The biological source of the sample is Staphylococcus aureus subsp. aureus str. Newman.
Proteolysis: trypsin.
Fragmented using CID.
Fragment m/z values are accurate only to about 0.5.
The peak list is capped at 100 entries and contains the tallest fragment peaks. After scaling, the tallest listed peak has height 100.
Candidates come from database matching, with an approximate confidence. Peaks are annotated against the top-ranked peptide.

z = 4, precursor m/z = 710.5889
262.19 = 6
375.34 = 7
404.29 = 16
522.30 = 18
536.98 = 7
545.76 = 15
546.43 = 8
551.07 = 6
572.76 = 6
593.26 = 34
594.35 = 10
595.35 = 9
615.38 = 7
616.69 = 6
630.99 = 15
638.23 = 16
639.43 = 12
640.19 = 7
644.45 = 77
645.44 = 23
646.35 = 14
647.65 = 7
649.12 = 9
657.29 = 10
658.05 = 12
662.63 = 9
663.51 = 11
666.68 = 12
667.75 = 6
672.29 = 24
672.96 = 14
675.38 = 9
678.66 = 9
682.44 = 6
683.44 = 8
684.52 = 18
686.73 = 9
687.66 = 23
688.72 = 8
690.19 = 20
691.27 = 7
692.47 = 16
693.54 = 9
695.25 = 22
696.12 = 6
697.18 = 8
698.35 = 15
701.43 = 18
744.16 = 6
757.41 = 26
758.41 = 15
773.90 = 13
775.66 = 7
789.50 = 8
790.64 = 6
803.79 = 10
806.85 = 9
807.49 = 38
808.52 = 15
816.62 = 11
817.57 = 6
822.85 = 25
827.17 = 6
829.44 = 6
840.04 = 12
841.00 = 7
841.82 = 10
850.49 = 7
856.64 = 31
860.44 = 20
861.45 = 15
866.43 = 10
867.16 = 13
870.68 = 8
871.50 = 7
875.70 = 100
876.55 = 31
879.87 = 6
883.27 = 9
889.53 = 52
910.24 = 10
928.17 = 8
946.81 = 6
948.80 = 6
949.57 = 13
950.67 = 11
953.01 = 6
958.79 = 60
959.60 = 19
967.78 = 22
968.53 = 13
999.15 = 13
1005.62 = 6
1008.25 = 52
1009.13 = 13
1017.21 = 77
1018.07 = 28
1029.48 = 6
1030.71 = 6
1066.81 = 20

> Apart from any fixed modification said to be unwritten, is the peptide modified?
Yes. Present: oxidation on M23.

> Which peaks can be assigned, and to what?
262.19  y2 +SR
375.34  y3 +I
522.30  y4 +M[+15.9949]
593.26  y5 +A
807.49  y7 +VD
840.04  b15²⁺
875.70  b16²⁺ +A
967.78  b18²⁺ +PS
1017.21  b19²⁺ +V
1066.81  b20²⁺ +V
958.79  b18-H2O²⁺
1008.25  b19-H2O²⁺
870.68  y15²⁺ or y24³⁺
889.53  b25³⁺ or y8-NH3
594.35  y5+i
808.52  y7+i

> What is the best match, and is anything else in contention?
ETHTSFLGAGVYDHYAPSVVDAM[+15.9949]ISR
Assignment confidence: very high, 99%
Other possibilities: nothing close